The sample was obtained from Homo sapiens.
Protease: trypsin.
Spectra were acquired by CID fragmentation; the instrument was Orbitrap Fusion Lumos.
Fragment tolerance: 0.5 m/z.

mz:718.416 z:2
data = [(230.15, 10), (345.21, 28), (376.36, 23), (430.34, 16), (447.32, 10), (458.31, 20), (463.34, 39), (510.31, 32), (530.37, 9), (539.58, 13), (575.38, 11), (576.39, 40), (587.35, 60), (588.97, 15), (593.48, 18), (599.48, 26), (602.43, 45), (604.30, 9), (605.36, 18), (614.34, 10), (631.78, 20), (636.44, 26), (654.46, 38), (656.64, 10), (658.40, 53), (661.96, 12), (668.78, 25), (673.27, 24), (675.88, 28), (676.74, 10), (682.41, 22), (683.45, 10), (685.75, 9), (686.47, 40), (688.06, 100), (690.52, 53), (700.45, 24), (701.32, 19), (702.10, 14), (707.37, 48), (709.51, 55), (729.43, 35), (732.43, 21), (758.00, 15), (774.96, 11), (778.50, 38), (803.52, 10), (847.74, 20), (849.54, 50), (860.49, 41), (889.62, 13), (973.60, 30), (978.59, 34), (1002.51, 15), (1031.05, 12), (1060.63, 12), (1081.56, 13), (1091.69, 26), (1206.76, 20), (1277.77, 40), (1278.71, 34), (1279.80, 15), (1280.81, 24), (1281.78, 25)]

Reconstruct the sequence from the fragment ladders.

Neutral mass 1434.817 Da (precursor m/z 718.416, 2+).

y ions, from the C-terminus, starting at water plus a proton (19.018):
y1 376.36: +357.34 = K(+229.16)
y2 463.34: +86.98 = S
y3 576.39: +113.05 = L/I
y4 707.37: +130.98 = M
y5 778.50: +71.13 = A
y6 849.54: +71.04 = A
y7 978.59: +129.05 = E
y8 1091.69: +113.10 = L/I
From the last y ion up to MH+: 344.13 = D with the terminal +229.16

b series from the N-terminal end, starting value H+ (1.007):
b1 345.21: +344.20 = D with the terminal +229.16
b2 458.31: +113.10 = L/I
b3 587.35: +129.04 = E
b4 658.40: +71.05 = A
b5 729.43: +71.03 = A
b6 860.49: +131.06 = M
b7 973.60: +113.11 = L/I
b8 1060.63: +87.03 = S
Remaining mass between the last b ion and MH+ - H2O: 357.18 = K(+229.16)

Calculated mass 1434.816 Da; matched peptide [TMT6plex]-DLEAAMLSK[TMT6plex]. Note that the steps do not separate L from I.

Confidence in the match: 99%
Fragment annotation: 587.35 -> b3; 709.51 -> parent-H2O^2; 658.40 -> b4; 849.54 -> y6; 707.37 -> y4; 860.49 -> b6; 576.39 -> y3; 463.34 -> y2; 778.50 -> y5; 729.43 -> b5; 978.59 -> y7; 973.60 -> b7; 345.21 -> b1; 1091.69 -> y8; 376.36 -> y1; 458.31 -> b2; 430.34 -> a2; 1060.63 -> b8